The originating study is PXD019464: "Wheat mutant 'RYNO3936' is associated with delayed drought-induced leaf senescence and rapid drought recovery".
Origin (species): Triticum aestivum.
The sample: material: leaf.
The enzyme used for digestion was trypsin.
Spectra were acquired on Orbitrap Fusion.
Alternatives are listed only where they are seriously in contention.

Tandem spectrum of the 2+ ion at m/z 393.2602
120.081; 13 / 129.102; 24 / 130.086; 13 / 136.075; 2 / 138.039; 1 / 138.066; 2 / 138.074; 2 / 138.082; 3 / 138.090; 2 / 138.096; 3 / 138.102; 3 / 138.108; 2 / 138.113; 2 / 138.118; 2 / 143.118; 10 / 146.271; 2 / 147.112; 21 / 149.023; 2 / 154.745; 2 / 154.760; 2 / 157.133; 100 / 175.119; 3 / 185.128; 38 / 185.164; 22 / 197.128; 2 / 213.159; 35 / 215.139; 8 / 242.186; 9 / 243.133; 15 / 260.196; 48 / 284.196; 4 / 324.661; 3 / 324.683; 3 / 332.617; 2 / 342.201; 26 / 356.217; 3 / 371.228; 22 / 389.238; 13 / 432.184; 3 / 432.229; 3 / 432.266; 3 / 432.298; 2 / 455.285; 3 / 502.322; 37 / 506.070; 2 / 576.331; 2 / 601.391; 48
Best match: ALVLELK 0.98
PTMs: none | Formula: C37H68N8O10 | Error: +0.0 ppm | Intensity explained: 86% | Bond coverage: 5 of 6 | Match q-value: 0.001 | Observed mass: 784.506 Da
Ion assignments:
129.102,y1-H2O
130.086,y1-NH3
147.112,y1
157.133,a2
185.128,b2
185.164,int LV-CO
213.159,int LV
215.139,int LE-CO
242.186,y2-H2O
243.133,int LE
260.196,y2
284.196,b3
342.201,int VLE
356.217,int LEL
371.228,y3-H2O
389.238,y3
455.285,int LVLE
502.322,y4
601.391,y5